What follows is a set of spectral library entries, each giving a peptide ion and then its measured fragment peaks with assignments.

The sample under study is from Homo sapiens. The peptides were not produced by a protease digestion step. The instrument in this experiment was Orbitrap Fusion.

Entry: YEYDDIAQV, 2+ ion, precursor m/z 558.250
- 101.070[29] "immonium Q"
- 102.055[6] "immonium E"
- 110.071[20]
- 118.086[27] "y1"
- 120.081[15]
- 129.102[29]
- 136.076[100] "immonium Y"
- 143.118[5]
- 165.055[25]
- 173.443[19]
- 182.081[36]
- 183.113[25]
- 201.123[13]
- 217.082[6]
- 228.135[49] "y2-H2O"
- 229.118[62] "y2-NH3"
- 230.078[6]
- 233.092[7]
- 235.109[6]
- 246.145[7] "y2"
- 247.108[10]
- 265.119[44] "a2"
- 279.098[8]
- 283.129[6]
- 293.113[67] "b2"
- 300.156[17] "y3-NH3"
- 315.317[7]
- 344.145[16] "internal-DDI"
- 361.176[7]
- 362.135[12]
- 390.131[9]
- 394.125[63] "internal-YDD"
- 399.199[28]
- 415.184[6] "internal-DDIA"
- 419.721[9]
- 419.769[7]
- 458.188[7]
- 459.151[7]
- 461.204[7]
- 477.163[6]
- 479.211[6]
- 501.286[7]
- 501.778[7]
- 505.157[21]
- 507.209[19] "internal-YDDI"
- 523.168[13] "internal-EYDD"
- 571.207[19] "b4"
- 590.249[5]
- 608.256[6]
- 636.251[8]
- 668.218[9] "b5-H2O"
- 686.230[56] "b5"
- 704.292[6]
- 716.429[9]
- 733.409[6]
- 753.304[6]
- 754.293[9]
- 791.414[6]
- 799.316[18] "b6"
- 811.595[6]
- 829.516[5]
- 875.953[7]
- 945.579[7]
- 1114.636[44]
ID confidence: 99%

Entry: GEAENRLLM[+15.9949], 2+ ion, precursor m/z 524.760
- 101.071[5]
- 102.055[13] "immonium E"
- 102.169[4]
- 102.701[4]
- 104.058[3]
- 106.804[3]
- 109.692[4]
- 109.729[3]
- 121.154[4]
- 124.039[5]
- 127.249[4]
- 127.914[4]
- 129.102[25]
- 134.204[5]
- 134.232[6]
- 137.578[4]
- 139.416[4]
- 141.066[42]
- 145.188[5]
- 146.535[7]
- 146.542[14]
- 146.549[22]
- 146.565[17]
- 146.571[7]
- 155.082[5]
- 159.077[48] "a2"
- 166.053[64] "y1"
- 170.504[5]
- 173.093[9]
- 173.439[24]
- 173.448[15]
- 187.072[53] "b2"
- 201.087[6]
- 203.103[10]
- 243.004[6]
- 260.355[6]
- 279.138[22] "y2"
- 420.071[10]
- 420.153[11]
- 420.184[8]
- 426.696[8]
- 445.216[9]
- 471.232[10] "internal-AENR"
- 598.368[26] "y5-CH4SO"
- 661.878[9]
- 662.367[41] "y5"
- 697.397[14]
- 727.409[39] "y6-CH4SO"
- 739.402[10]
- 742.389[15] "a7"
- 770.383[24] "b7"
- 791.409[48] "y6"
- 798.452[100] "y7-CH4SO"
- 844.443[13] "y7-H2O"
- 855.471[22] "a8"
- 862.449[74] "y7"
- 876.401[13]
- 876.539[12]
- 876.640[12]
- 883.464[17] "b8"
- 1039.795[9]
ID confidence: 99%